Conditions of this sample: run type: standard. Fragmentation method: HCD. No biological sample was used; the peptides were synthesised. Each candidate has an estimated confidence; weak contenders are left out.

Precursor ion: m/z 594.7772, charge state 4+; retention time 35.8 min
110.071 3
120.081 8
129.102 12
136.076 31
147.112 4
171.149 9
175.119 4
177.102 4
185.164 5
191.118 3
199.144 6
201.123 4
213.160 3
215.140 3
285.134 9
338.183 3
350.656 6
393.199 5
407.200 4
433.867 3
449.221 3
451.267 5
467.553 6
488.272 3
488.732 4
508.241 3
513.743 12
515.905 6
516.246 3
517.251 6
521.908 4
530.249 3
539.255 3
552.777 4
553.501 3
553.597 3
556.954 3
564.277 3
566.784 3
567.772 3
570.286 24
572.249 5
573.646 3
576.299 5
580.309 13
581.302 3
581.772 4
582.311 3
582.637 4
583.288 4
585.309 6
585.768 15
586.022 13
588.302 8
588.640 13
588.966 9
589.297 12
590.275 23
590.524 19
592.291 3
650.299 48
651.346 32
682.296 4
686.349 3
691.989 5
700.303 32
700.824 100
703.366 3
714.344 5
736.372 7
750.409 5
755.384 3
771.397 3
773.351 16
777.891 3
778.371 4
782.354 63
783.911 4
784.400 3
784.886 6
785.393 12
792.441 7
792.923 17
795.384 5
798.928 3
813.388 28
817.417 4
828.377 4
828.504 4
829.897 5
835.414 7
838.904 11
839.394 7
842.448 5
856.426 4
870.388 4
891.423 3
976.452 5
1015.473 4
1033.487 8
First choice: FHTGEQLYTC(+57.02)LEC(+57.02)GRTFTR
Match confidence: near certain, 98%
Modified residues: carbamidomethylation on C10 and carbamidomethylation on C13
Mass error: +0.4 ppm
Bonds covered: 10 of 18
Labelled peaks:
  110.071 imm H
  120.081 imm F
  136.076 imm Y
  175.119 y1
  285.134 b2
  350.656 b6^2+
  407.200 b7^2+
  433.867 y10^3+
  449.221 y7^2+
  467.553 y11^3+
  488.732 b8^2+
  513.743 y8^2+
  521.908 y12^3+
  530.249 b9-H2O^2+
  539.255 b9^2+
  570.286 y9^2+
  572.249 b5
  590.275 parent-H2O^4+
  590.524 parent-NH3^4+
  650.299 y10^2+
  682.296 b6-H2O
  700.303 b6
  700.824 y11^2+
  773.351 y12-H2O^2+
  782.354 y12^2+
  785.393 a7
  795.384 b7-H2O
  813.388 b7
  829.897 y13-H2O^2+
  838.904 y13^2+
  976.452 b8